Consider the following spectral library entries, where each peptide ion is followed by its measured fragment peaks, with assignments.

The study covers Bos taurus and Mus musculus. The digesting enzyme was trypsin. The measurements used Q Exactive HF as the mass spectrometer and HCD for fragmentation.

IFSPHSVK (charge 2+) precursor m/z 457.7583
70.066 : 79 = imm(P) | 72.081 : 102 = imm(V) | 84.081 : 68 = imm(K-NH3) | 86.097 : 999 = imm(L/I) | 87.056 : 117 |
88.039 : 92 | 110.071 : 90 = imm(H) | 120.081 : 181 = imm(F) | 129.102 : 108 = y1-H2O | 130.086 : 42 = y1-NH3 |
131.118 : 77 | 133.061 : 486 | 136.076 : 143 | 147.113 : 116 = y1 | 175.119 : 77 |
187.071 : 111 | 187.108 : 51 = int. SV | 204.098 : 54 | 213.987 : 85 | 225.099 : 77 = int. HS |
233.164 : 227 = a2 | 261.160 : 51 = b2 | 262.150 : 83 | 270.108 : 83 | 284.124 : 49 |
320.131 : 47 | 333.213 : 47 = y3 | 355.160 : 61 | 390.683 : 88 | 391.180 : 129 |
397.654 : 53 | 398.131 : 119 | 398.669 : 48 | 426.128 : 251 | 470.275 : 68 = y4 |
510.148 : 121 | 527.173 : 116 | 567.326 : 48 = y5 | 640.259 : 44 | 654.352 : 59 = y6
P(correct): 98%

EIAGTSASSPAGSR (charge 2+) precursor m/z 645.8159
101.071 : 112 | 102.055 : 116 = a1 | 110.071 : 96 | 129.102 : 394 | 136.076 : 112 |
147.113 : 229 | 158.092 : 126 = y1-NH3 | 159.077 : 98 = int. GT | 171.075 : 147 | 175.119 : 318 = y1 |
187.144 : 155 | 197.128 : 233 | 212.103 : 124 = int. AGT-H2O | 213.865 : 426 | 215.139 : 999 = a2 |
225.122 : 135 = b2-H2O | 230.113 : 105 = int. AGT | 243.134 : 251 = b2 | 244.165 : 158 | 296.160 : 227 = b3-H2O |
301.786 : 125 | 484.201 : 96 | 487.263 : 194 = y5 | 543.289 : 445 | 574.290 : 160 = y6 |
581.252 : 103 | 602.297 : 98 | 613.319 : 139 | 613.819 : 183 | 628.294 : 97 |
642.353 : 104 | 661.324 : 593 = y7 | 732.362 : 353 = y8 | 771.378 : 135 | 819.394 : 771 = y9 |
920.447 : 187 = y10 | 977.464 : 408 = y11 | 1048.496 : 493 = y12 | 1076.495 : 151 | 1177.539 : 109
P(correct): 99%

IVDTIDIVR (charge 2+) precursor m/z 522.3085
86.097 : 998 = imm(L/I) | 120.081 : 213 | 127.087 : 28 | 129.103 : 26 | 136.076 : 100 |
147.113 : 32 | 158.093 : 26 = y1-NH3 | 175.119 : 252 = y1 | 185.165 : 999 = a2 | 191.118 : 188 |
193.097 : 24 | 201.123 : 25 = int. ID-CO | 213.160 : 234 = b2 | 214.296 : 48 | 215.103 : 47 = int. VD |
217.082 : 55 = int. DT | 219.112 : 65 | 229.119 : 34 = int. ID | 249.123 : 27 | 257.161 : 81 = y2-NH3 |
274.188 : 37 = y2 | 276.134 : 40 | 312.157 : 30 = int. DTI-H2O | 328.187 : 58 = b3 | 330.166 : 27 = int. DTI |
387.271 : 244 = y3 | 411.223 : 28 = b4-H2O | 442.277 : 65 | 445.192 : 68 = int. DTID | 502.299 : 154 = y4 |
566.311 : 28 | 605.341 : 90 | 615.384 : 103 = y5 | 716.430 : 254 = y6 | 729.376 : 29 |
813.452 : 65 = y7-H2O | 814.437 : 42 = y7-NH3 | 825.424 : 113 | 831.457 : 723 = y7 | 930.526 : 118 = y8
P(correct): 99%